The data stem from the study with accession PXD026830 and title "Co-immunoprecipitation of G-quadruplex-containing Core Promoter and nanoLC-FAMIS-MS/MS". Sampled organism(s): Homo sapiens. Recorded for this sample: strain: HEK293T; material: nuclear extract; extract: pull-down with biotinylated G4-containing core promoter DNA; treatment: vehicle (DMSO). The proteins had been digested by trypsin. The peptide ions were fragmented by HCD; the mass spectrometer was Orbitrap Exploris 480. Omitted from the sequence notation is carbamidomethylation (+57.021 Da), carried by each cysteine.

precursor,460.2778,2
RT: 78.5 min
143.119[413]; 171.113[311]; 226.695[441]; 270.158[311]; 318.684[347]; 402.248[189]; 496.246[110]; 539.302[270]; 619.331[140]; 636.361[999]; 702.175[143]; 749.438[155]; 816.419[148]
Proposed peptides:
  AVLPHNIR: 0.99
Mods: none; Mass error: +1.2 ppm; Bonds covered: 4 of 7; Protein match: Protein RRP5 homolog (PDCD11, Q14690); Residues: 654-661; Precursor neutral mass: 918.541 Da
Peak assignments:
| m/z | ion |
|---|---|
| 143.119 | a2+ |
| 171.113 | b2+ |
| 270.158 | y4++ |
| 318.684 | y5++ |
| 402.248 | y3+ |
| 619.331 | y5-NH3+ |
| 636.361 | y5+ |